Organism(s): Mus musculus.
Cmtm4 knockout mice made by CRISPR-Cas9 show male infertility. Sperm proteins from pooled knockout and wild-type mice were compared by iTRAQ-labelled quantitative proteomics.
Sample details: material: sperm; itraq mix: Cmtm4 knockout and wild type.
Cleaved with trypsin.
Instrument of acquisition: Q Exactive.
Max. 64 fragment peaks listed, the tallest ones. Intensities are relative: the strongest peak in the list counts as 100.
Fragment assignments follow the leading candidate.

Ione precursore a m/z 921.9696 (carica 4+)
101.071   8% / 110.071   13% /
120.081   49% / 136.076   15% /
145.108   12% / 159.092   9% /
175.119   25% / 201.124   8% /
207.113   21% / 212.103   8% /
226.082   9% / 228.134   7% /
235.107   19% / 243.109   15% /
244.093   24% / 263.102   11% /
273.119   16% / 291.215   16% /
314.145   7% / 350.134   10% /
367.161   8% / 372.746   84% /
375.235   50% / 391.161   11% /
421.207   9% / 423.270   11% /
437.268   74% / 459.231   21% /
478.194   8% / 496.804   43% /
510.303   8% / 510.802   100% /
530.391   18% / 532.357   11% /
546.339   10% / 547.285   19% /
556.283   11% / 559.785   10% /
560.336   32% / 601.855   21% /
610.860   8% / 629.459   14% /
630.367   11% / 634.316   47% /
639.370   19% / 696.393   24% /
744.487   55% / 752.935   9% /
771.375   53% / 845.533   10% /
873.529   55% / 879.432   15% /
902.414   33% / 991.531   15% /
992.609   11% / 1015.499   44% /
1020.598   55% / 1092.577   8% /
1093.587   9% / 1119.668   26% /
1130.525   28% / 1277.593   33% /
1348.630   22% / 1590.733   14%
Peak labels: imm(Q) = 101.071; imm(H) = 110.071; imm(F) = 120.081; intact tag = 145.108; y1 = 175.119; VT internal = 201.124; SF-28 internal = 207.113; NL internal = 228.134; SF internal = 235.107; NQ internal = 243.109; DQ internal = 244.093; FD internal = 263.102; TGN internal = 273.119; NQA internal = 314.145; SFD internal = 350.134; b4(2+) = 372.746; y3 = 375.235; FDQ internal = 391.161; b5(2+) = 437.268; SFDQ internal = 478.194; b6(2+) = 510.802; b2 = 530.391; y5 = 547.285; b7(2+) = 560.336; b8-18(2+) = 601.855; b8(2+) = 610.860; b3 = 629.459; b9-18(2+) = 630.367; y6 = 634.316; b9(2+) = 639.370; b10(2+) = 696.393; b4 = 744.487; b11(2+) = 752.935; y7 = 771.375; a5 = 845.533; b5 = 873.529; y8 = 902.414; b15(2+) = 991.531; a6 = 992.609; y9 = 1015.499; b6 = 1020.598; b7 = 1119.668; y10 = 1130.525; y11 = 1277.593; y12 = 1348.630; y14 = 1590.733
Likeliest peptide: [iTRAQ4plex]-IK[iTRAQ4plex]VDEFVTGNLSFDQINQAFDLMHSGDSIR
Certainty: firm, 99%
Competing matches: none
Modified residues: an iTRAQ 4-plex tag on the N-terminus and an iTRAQ 4-plex tag on K2
Elemental formula: C157[13C]6H254N42[15N]2O51S
Calculated monoisotopic mass: 3683.8497 Da
Precursor error: -0.1 ppm
Share of listed intensity explained: 85%
Bonds covered: 22 of 29
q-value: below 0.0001
Protein: Alcohol dehydrogenase class-3 (Adh5, P28474)
Measured neutral mass: 3683.849 Da
Stretches of unproven order: I1-K2, S12-Q15, N17-Q18, G26-D27, S28-I29